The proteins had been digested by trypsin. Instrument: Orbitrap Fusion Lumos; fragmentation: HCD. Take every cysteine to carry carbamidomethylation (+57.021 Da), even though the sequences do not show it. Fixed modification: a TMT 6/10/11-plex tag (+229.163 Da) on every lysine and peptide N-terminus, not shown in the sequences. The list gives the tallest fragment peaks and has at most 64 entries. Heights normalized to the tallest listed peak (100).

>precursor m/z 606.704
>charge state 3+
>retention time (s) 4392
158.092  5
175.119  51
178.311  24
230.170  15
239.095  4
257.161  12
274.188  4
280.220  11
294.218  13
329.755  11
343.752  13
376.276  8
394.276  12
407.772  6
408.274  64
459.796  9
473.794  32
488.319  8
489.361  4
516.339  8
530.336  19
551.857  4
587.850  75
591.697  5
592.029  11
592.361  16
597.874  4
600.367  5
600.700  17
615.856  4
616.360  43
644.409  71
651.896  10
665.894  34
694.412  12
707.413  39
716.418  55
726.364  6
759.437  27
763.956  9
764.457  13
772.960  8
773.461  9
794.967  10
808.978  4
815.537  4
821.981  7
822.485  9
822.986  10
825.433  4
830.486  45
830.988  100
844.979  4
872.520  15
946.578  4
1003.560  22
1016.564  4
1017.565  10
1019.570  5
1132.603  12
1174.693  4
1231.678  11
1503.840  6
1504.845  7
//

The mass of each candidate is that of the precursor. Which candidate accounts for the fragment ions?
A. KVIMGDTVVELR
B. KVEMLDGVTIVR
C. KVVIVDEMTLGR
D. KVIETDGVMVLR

B
b and y ions matched to peaks: 8 for A, 22 for B, 6 for C and 7 for D.

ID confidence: confident, 99%
Fragment assignments: b6++ = 587.850, y6 = 644.409, b3++ = 408.274, b9++ = 716.418, y1 = 175.119, b7++ = 616.360, b9-H2O++ = 707.413, b8++ = 665.894, b4++ = 473.794, y7 = 759.437, y9 = 1003.560, b5++ = 530.336, precursor-H2O+++ = 600.700, cleaved tag = 230.170, y8 = 872.520, b10-H2O++ iso1 = 764.457, b1++ = 294.218, b2++ = 343.752, y10 = 1132.603, y2-NH3 = 257.161, y11 = 1231.678, b10-H2O++ = 763.956, b10++ iso1 = 773.461, y4 = 488.319, b10++ = 772.960, y1-NH3 = 158.092, b3 = 815.537, b4 = 946.578, b6 = 1174.693, y2 = 274.188